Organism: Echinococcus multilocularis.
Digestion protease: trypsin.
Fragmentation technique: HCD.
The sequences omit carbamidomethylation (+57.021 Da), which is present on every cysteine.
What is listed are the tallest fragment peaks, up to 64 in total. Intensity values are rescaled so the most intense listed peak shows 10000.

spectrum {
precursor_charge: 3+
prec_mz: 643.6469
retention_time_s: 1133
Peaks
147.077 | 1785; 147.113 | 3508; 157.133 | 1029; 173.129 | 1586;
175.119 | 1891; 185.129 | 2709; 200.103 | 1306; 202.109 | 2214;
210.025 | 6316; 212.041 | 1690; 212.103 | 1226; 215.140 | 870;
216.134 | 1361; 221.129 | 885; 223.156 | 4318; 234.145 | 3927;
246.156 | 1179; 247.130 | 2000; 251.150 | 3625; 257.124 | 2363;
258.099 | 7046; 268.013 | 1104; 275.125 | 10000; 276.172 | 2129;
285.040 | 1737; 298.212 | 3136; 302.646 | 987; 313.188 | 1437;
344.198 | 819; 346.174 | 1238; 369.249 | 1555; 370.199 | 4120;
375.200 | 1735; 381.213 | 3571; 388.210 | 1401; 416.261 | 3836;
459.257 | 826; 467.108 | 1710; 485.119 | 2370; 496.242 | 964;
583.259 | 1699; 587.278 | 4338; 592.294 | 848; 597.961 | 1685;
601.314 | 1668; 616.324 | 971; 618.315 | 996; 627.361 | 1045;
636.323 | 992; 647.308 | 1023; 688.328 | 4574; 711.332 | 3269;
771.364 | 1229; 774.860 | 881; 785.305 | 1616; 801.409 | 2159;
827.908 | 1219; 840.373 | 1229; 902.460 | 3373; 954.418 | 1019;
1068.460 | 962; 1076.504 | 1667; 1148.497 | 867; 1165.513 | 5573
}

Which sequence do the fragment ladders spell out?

The neutral mass of the precursor (m/z 643.6469, 3+) is 1927.919 Da.

The y series goes from the C-terminus, and its starting value is water plus a proton (19.018):
y1 147.113: +128.095 = K
y2 234.145: +87.032 = S
y3 381.213: +147.068 = F
y4 496.242: +115.029 = D
y 711.332: +215.090 = a gap that could be N + T, or Q + S
y 840.373: +129.041 = E
y 954.418: +114.045 = N
y 1068.460: +114.042 = N
y 1165.513: +97.053 = P
From: last y ion; to: whole peptide (MH+); difference: 763.41 = unidentified residues

Series: b; read from: N-terminus; start: a proton (1.007):
b2 275.125: +274.118 = maybe H + H
b3 388.210: +113.085 = L/I
b5 636.323: +248.113 = a gap that could be F + T

Across the two ladders, b 636.323 to the complement of y 1165.513: 128.10 = K

So far the sequence reads (274.118 Da)L(248.113 Da)KPNNE(215.090 Da)DFSK, with masses in place of the unread parts. L is written for L/I.

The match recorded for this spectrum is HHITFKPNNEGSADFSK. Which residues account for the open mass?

274.118 = HH (calculated 274.118)
248.113 = TF (calculated 248.116)
215.090 = GSA (calculated 215.091)
Calculated mass 1927.918 Da; observed 1927.919 Da.

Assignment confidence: 99%
Assignments: {"y1": 147.113, "y2": 234.145, "y3": 381.213, "y4": 496.242, "y7": 711.332, "y8": 840.373, "y9": 954.418, "y10": 1068.460, "y11": 1165.513, "y11^2+": 583.259, "y12^2+": 647.308, "y14^2+": 771.364, "y15^2+": 827.908, "y16^3+": 597.961, "b2": 275.125, "b3": 388.210, "b5": 636.323, "b14^2+": 774.860, "y2-H2O": 216.134, "y11-NH3": 1148.497, "b3-H2O": 370.199, "b5-H2O": 618.315, "a2": 247.130}